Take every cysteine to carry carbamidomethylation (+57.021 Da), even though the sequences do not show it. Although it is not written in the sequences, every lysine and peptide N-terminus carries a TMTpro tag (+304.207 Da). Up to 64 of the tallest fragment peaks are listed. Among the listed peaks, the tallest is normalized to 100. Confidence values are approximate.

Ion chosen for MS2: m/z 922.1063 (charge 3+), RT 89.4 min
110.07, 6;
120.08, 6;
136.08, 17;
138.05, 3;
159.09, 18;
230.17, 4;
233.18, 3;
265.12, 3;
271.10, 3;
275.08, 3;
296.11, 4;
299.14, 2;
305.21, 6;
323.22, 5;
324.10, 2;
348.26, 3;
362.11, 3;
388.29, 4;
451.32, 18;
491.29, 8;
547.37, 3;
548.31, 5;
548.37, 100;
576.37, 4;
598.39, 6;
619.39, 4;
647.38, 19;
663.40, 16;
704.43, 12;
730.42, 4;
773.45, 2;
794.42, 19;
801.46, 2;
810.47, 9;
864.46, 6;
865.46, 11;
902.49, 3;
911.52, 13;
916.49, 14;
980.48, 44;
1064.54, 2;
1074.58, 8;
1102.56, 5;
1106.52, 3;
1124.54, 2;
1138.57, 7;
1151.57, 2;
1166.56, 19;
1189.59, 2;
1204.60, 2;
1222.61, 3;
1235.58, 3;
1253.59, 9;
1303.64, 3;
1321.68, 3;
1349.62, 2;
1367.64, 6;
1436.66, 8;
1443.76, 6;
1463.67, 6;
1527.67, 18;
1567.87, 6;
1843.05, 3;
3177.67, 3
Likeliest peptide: WGVM(+15.99)ADWSNCYYTFDPK
Match probability: 0.99
PTMs: oxidation on M4; Molecular formula: C115[13C]14H180N24[15N]4O35S2; Precursor mass error: +0.4 ppm; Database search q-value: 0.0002; Observed mass: 2763.297 Da; Order not fixed by the main ion series: none
Assignments: 120.08 is F immonium; 136.08 is Y immonium; 159.09 is W immonium; 265.12 is internal-YT; 275.08 is internal-NC; 296.11 is internal-CY-CO; 305.21 is cleaved tag; 324.10 is internal-CY; 362.11 is internal-SNC; 451.32 is y1; 491.29 is b1; 548.31 is b2; 548.37 is y2; 619.39 is a3; 647.38 is b3; 663.40 is y3; 730.42 is b4-CH4SO; 794.42 is b4; 801.46 is b5-CH4SO; 810.47 is y4; 865.46 is b5; 911.52 is y5; 916.49 is b6-CH4SO; 980.48 is b6; 1074.58 is y6; 1102.56 is b7-CH4SO; 1138.57 is a7; 1166.56 is b7; 1189.59 is b8-CH4SO; 1235.58 is b8-H2O; 1253.59 is b8; 1303.64 is b9-CH4SO; 1349.62 is b9-H2O; 1367.64 is b9; 1463.67 is b10-CH4SO; 1527.67 is b10

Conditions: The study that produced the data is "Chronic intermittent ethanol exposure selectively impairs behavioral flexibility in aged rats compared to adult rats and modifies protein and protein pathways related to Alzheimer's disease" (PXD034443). The sample was obtained from Rattus norvegicus. Sample conditions: material: hippocampus; time: aged (70 weeks old at start); tmt mix: ethanol gavage and water gavage rats; fraction: 9. The protease used was trypsin. Instrument = Q Exactive HF.